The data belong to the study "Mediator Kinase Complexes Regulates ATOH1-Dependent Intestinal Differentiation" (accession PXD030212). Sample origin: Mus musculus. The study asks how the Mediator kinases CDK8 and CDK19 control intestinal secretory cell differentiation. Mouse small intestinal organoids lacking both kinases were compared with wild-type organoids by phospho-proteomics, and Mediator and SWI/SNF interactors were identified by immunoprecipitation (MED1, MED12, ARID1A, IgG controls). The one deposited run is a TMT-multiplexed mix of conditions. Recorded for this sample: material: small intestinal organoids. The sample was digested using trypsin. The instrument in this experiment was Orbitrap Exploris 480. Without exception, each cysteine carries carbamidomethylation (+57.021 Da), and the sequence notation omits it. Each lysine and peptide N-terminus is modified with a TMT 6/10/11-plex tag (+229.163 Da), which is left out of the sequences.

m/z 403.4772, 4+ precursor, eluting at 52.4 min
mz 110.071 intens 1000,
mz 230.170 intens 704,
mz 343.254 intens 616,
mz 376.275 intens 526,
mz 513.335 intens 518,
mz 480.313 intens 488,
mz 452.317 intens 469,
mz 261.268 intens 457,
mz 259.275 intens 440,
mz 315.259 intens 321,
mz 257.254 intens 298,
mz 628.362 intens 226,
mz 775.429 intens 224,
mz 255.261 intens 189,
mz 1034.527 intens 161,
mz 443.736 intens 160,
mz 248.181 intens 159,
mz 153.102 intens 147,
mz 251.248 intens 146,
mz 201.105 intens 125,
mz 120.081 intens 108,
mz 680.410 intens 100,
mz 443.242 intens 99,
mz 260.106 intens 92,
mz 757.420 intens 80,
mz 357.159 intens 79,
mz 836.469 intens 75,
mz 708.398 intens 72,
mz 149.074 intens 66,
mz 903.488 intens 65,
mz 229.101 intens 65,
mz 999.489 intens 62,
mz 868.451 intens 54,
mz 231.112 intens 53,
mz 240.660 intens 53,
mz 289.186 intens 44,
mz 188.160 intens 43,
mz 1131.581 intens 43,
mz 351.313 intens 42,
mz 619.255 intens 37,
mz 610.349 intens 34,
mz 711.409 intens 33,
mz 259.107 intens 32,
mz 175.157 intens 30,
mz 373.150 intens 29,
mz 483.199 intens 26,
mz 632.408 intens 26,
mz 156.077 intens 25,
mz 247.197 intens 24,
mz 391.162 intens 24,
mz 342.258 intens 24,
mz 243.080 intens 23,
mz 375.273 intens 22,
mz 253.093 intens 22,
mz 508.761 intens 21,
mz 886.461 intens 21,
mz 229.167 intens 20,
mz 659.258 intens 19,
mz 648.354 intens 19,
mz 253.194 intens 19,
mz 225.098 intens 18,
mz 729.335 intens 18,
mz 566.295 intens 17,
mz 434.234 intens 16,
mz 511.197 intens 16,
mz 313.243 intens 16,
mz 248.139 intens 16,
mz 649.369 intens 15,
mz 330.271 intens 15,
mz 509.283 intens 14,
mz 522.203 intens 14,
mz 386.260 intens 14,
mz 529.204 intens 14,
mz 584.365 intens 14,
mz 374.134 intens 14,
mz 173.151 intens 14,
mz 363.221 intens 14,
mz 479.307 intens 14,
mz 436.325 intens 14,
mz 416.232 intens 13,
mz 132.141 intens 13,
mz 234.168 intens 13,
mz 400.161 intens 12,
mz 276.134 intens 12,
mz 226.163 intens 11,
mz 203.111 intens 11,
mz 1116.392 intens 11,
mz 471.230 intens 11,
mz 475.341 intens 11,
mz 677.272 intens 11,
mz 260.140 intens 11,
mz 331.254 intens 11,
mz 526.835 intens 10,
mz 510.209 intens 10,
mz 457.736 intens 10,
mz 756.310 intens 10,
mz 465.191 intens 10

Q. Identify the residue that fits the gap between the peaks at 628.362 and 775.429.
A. Peak-to-peak difference 147.067; matches phenylalanine (F), residue mass 147.068.

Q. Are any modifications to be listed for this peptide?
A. None to report.

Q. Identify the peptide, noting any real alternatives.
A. LHPMQFDHK - 99%

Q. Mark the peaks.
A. {"H immonium": 110.071, "F immonium": 120.081, "int PM-CO": 201.105, "int DH-CO": 225.098, "int PM": 229.101, "whole tag": 230.170, "b2^2": 240.660, "int QF-CO": 248.139, "int DH": 253.093, "int MQ": 260.106, "int QF": 276.134, "b3^2": 289.186, "a1": 315.259, "b1": 343.254, "int PMQ": 357.159, "y1": 376.275, "int QFD": 391.162, "int FDH": 400.161, "y5-H2O^2": 443.242, "y5-NH3^2": 443.736, "a2": 452.317, "b2": 480.313, "y6-H2O^2": 508.761, "y2": 513.335, "int MQFD": 522.203, "y7^2": 566.295, "y3-H2O": 610.349, "int PMQFD": 619.255, "y3": 628.362, "int PMQFDH": 756.310, "y4-H2O": 757.420, "y4": 775.429, "b5": 836.469, "y5-NH3": 886.461, "y5": 903.488, "y6": 1034.527, "y7": 1131.581}

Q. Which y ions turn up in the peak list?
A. y1, y2, y3, y4, y5, y6 and y7.

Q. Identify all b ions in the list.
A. b1, b2, b3 and b5.